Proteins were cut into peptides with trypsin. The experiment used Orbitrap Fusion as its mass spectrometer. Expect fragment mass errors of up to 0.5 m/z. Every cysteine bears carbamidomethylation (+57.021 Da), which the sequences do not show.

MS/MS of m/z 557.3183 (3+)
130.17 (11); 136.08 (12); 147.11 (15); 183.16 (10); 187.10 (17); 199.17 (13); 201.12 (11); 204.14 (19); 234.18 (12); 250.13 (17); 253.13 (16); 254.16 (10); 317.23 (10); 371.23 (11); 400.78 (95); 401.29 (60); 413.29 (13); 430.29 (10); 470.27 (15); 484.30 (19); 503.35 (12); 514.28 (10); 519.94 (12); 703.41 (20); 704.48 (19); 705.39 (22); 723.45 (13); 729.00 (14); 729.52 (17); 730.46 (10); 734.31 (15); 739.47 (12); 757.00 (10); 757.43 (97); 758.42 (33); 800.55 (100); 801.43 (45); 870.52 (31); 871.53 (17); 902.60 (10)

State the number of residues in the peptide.
16 residues.

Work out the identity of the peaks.
147.11 [y(1)], 187.10 [y(2)-NH3], 204.14 [y(2)], 317.23 [y(3)], 400.78 [y(8)²⁺], 413.29 [y(4)-NH3], 430.29 [y(4)], 470.27 [b(4)], 484.30 [b(9)²⁺], 703.41 [y(7)], 739.47 [b(7)-H2O], 757.43 [b(7)], 758.42 [b(7) M+1], 800.55 [y(8)], 801.43 [y(8) M+1], 870.52 [b(8)], 871.53 [b(8) M+1]

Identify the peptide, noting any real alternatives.
KVEITGEIPGSEIIGK
Match probability: 99%